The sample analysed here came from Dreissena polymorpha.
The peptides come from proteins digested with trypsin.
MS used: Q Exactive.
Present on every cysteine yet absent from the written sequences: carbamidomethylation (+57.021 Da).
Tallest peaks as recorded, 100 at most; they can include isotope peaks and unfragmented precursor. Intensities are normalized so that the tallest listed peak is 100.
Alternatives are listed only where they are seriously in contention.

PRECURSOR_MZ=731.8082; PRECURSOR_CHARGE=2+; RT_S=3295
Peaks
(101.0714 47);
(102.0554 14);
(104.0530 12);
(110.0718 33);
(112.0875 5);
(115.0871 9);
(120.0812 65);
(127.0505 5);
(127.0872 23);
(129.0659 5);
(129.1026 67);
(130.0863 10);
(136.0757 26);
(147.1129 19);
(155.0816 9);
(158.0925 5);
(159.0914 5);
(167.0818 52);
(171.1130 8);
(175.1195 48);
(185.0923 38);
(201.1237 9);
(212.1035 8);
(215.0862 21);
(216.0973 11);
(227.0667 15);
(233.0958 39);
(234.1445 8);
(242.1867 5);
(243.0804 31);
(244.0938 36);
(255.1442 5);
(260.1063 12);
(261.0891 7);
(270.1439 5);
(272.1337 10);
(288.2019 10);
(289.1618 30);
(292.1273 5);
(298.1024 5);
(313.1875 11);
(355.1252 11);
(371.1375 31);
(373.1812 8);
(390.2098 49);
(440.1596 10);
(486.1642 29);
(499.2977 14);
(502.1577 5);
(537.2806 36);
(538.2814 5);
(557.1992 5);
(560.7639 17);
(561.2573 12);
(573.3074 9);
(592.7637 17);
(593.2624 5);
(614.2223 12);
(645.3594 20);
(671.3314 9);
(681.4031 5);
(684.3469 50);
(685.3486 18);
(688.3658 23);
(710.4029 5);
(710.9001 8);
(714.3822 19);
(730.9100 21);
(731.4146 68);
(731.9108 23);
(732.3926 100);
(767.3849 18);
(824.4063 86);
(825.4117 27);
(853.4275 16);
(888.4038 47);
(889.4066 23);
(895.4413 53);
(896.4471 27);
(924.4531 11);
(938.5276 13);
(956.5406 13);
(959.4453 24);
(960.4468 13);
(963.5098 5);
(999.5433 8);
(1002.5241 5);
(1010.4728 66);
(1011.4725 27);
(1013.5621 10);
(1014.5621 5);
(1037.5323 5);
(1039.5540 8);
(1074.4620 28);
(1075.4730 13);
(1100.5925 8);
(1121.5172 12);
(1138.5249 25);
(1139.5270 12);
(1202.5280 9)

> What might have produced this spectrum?
EMQDAGM(ox)FFTNR
Chance of being right: 99%

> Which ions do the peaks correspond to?
- immonium Q, 101.0714
- a1, 102.0554
- immonium M, 104.0530
- immonium R-NH3, 112.0875
- immonium F, 120.0812
- y1-NH3, 158.0925
- y1, 175.1195
- a2, 233.0958
- b2-H2O, 243.0804
- int. DAG, 244.0938
- b2, 261.0891
- y2-NH3, 272.1337
- y2, 289.1618
- b3-H2O, 371.1375
- y3-NH3, 373.1812
- y3, 390.2098
- b4-H2O, 486.1642
- y4, 537.2806
- y4 13C, 538.2814
- b5-H2O, 557.1992
- y10-H2O²⁺, 592.7637
- y10-H2O²⁺ 13C, 593.2624
- b6-H2O, 614.2223
- y5, 684.3469
- y5 13C, 685.3486
- y6-CH4SO, 767.3849
- y7-CH4SO, 824.4063
- y7-CH4SO 13C, 825.4117
- y7, 888.4038
- y7 13C, 889.4066
- y8-CH4SO, 895.4413
- y8-CH4SO 13C, 896.4471
- y8, 959.4453
- y8 13C, 960.4468
- y9-CH4SO, 1010.4728
- y9-CH4SO 13C, 1011.4725
- y9, 1074.4620
- y9 13C, 1075.4730
- y10-CH4SO, 1138.5249
- y10-CH4SO 13C, 1139.5270
- y10, 1202.5280

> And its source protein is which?
CAP N-terminal domain-containing protein (DPMN_070863, A0A9D3Z251), residues 322 to 333.

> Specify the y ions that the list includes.
y1, y2, y3, y4, y5, y7, y8, y9 and y10.

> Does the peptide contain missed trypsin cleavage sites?
No, none.